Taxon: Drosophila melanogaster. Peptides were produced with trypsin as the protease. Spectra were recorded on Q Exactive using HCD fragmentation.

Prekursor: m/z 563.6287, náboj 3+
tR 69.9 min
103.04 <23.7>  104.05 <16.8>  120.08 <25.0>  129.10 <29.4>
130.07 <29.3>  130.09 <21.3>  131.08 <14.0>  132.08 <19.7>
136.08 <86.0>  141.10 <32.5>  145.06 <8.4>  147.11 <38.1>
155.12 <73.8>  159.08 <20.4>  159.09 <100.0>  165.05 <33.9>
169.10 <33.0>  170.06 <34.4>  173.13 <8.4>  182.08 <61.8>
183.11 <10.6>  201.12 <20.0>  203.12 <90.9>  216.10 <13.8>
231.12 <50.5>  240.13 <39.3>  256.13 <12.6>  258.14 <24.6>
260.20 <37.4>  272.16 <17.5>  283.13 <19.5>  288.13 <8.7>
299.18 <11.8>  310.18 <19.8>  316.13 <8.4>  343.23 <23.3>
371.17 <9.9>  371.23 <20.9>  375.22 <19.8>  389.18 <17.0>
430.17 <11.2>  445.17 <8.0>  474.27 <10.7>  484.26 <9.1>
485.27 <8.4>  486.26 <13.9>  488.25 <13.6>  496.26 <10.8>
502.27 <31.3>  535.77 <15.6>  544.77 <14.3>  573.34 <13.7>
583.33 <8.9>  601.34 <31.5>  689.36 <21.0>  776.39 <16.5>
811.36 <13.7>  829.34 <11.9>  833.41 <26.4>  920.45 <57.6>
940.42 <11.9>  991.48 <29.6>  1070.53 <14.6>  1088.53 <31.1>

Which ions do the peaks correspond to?
147.11 -> y1 +K, 260.20 -> y2 +L, 375.22 -> y3 +D, 689.36 -> y5 +WQ, 776.39 -> y6 +S, 833.41 -> y7 +G, 920.45 -> y8 +S, 991.48 -> y9 +A, 1088.53 -> y10 +P, 544.77 -> y10++, 231.12 -> b2 +VM, 488.25 -> b5 +VTG, 601.34 -> b6 +L, 129.10 -> y1-H2O, 130.09 -> y1-NH3, 485.27 -> y4-H2O, 486.26 -> y4-NH3, 1070.53 -> y10-H2O, 535.77 -> y10-H2O++, 583.33 -> b6-H2O, 203.12 -> a2, 573.34 -> a6, 131.08 -> internal TG-CO, 141.10 -> internal PA-CO, 145.06 -> internal SG, 159.08 -> internal TG, 169.10 -> internal PA, 173.13 -> internal VT-CO, 183.11 -> internal VT-H2O, 201.12 -> internal VT, 240.13 -> internal VTG-H2O, 256.13 -> internal PAS, 258.14 -> internal VTG, 272.16 -> internal TGL, 371.23 -> internal VTGL, 389.18 -> internal MVTG, 430.17 -> internal WQD, 104.05 -> M immonium, 159.09 -> W immonium

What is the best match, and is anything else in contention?
VMVTGLPASGSWQDLK
How sure: near certain, 99%
Lower-ranked matches: none

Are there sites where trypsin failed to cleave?
No missed sites.

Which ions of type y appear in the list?
y1, y2, y3, y5, y6, y7, y8, y9 and y10.